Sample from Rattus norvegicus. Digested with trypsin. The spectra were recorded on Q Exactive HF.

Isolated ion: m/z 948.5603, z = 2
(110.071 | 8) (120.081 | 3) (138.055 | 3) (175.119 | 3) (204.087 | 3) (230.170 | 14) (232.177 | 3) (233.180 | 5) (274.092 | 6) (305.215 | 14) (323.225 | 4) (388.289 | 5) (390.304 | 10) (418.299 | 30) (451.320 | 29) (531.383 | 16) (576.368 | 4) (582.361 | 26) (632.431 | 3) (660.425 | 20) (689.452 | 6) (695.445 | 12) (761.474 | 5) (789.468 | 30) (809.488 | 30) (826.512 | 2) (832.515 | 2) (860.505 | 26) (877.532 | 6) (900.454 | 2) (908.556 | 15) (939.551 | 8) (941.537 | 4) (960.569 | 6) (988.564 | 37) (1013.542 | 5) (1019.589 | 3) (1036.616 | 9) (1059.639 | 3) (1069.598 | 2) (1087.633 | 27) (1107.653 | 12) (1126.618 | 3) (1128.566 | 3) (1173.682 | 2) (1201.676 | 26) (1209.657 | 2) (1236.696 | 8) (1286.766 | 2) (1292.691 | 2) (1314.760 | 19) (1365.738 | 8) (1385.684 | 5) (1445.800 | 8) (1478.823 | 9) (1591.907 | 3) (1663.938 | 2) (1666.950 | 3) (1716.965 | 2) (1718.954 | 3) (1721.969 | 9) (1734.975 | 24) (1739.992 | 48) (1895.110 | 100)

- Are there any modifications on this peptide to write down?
  Yes, this peptide carries a TMTpro tag on the N-terminus and a TMTpro tag on K11.

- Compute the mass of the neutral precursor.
  In daltons, 1895.106, from (m/z − 1.00728) × 2.

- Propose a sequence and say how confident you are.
  1. [TMTpro]-LLEEAQVNIMK[TMTpro] (confidence 99%)

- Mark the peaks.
  451.32 is y1; 582.36 is y2; 695.45 is y3; 809.49 is y4; 908.56 is y5; 1036.62 is y6; 1107.65 is y7; 1236.70 is y8; 1365.74 is y9; 1478.82 is y10; 418.30 is b1; 531.38 is b2; 660.43 is b3; 789.47 is b4; 860.51 is b5; 988.56 is b6; 1087.63 is b7; 1201.68 is b8; 1314.76 is b9; 1445.80 is b10; 1019.59 is y6-NH3; 390.30 is a1; 632.43 is a3; 761.47 is a4; 832.52 is a5; 960.57 is a6; 1059.64 is a7; 1173.68 is a8; 1286.77 is a9; 939.55 is parent-H2O^2+; 305.22 is intact tag